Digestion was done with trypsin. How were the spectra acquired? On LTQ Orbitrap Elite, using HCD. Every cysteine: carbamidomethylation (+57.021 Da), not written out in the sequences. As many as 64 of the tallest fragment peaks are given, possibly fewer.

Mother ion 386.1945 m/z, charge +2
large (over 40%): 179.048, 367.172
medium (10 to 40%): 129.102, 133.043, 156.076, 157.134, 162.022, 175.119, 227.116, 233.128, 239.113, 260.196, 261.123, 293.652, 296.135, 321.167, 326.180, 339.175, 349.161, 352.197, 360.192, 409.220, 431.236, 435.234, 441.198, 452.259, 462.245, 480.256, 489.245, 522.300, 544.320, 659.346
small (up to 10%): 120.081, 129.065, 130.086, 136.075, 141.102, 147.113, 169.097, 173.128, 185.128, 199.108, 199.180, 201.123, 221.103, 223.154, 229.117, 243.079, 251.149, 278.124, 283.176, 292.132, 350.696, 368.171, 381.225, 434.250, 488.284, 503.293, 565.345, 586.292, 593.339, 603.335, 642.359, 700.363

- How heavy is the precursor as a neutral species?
  In daltons, 770.374, from (m/z − 1.00728) × 2.

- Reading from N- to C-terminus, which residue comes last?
  C = cysteine.

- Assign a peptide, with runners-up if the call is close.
  AGTHILC
Certainty: 85%
Not ruled out: nothing close

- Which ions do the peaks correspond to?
  179.048,y1
367.172,b4
480.256,b5
296.135,int. GTH
133.043,C(cam) immonium
452.259,a5
409.220,int. GTHI
349.161,b4-H2O
462.245,b5-H2O
352.197,int. THI
339.175,a4
593.339,b6
292.132,y2
278.124,int. GTH-H2O
565.345,a6
129.065,b2

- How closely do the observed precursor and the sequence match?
  The calculated m/z comes out at 386.1945, for an error of -0.1 ppm.